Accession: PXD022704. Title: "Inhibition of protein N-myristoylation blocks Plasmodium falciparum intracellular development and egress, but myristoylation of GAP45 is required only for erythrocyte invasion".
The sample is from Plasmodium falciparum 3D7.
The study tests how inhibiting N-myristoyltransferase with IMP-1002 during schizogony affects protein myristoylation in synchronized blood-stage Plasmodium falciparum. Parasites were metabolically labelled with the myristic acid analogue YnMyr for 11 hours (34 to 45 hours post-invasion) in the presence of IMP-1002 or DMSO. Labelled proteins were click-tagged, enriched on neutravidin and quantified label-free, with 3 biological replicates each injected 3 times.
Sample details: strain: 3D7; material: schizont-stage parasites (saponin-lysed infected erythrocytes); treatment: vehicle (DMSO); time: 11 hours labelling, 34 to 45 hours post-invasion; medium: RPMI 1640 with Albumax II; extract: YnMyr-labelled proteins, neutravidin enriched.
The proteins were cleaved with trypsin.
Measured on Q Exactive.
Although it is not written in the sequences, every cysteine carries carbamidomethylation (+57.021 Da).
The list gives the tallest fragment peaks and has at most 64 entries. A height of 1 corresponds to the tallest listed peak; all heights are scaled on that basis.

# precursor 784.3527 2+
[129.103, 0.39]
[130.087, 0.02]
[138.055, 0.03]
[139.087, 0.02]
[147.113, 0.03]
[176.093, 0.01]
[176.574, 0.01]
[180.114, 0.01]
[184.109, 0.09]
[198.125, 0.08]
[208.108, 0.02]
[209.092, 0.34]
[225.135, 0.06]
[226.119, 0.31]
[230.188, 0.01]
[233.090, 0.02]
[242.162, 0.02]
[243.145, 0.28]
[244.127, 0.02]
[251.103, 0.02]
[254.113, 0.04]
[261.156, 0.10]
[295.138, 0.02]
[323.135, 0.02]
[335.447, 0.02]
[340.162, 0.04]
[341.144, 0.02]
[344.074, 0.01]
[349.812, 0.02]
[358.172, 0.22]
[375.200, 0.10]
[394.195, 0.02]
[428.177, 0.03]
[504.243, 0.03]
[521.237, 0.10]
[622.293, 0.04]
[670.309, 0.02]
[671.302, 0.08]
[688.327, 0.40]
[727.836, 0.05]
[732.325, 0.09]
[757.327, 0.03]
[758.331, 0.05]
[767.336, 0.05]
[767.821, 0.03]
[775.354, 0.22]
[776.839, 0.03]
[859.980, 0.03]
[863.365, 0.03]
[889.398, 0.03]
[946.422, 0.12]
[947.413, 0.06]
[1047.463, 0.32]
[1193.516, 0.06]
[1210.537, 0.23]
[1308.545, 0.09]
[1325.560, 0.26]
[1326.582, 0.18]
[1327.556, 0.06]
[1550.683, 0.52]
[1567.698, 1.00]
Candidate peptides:
1. NKN[Deamidated]YTGNSPSENNK: high, 99%
Chemical formula: C63H98N20O27
Error: -0.1 ppm
Explained intensity: 70%
Protein match: Merozoite surface protein 1 (MSP1, Q8I0U8)
Location: 1213-1226
Protein's organism: Plasmodium falciparum
Observed mass: 1566.691 Da
Labelled peaks: 129.10 -> y(1)-H2O, 130.09 -> y(1)-NH3, 147.11 -> y(1), 225.14 -> b(2)-H2O, 226.12 -> b(2)-NH3, 243.15 -> b(2), 244.13 -> y(2)-NH3, 261.16 -> y(2), 340.16 -> b(3)-H2O, 341.14 -> b(3)-NH3, 358.17 -> b(3), 375.20 -> y(3), 428.18 -> internal-PSEN, 504.24 -> y(4), 521.24 -> b(4), 670.31 -> y(6)-H2O, 671.30 -> y(6)-NH3, 688.33 -> y(6), 758.33 -> y(7)-NH3, 775.35 -> y(7), 889.40 -> y(8), 946.42 -> y(9), 1047.46 -> y(10), 1193.52 -> b(11), 1210.54 -> y(11), 1308.55 -> y(12)-NH3, 1325.56 -> y(12), 1567.70 -> precursor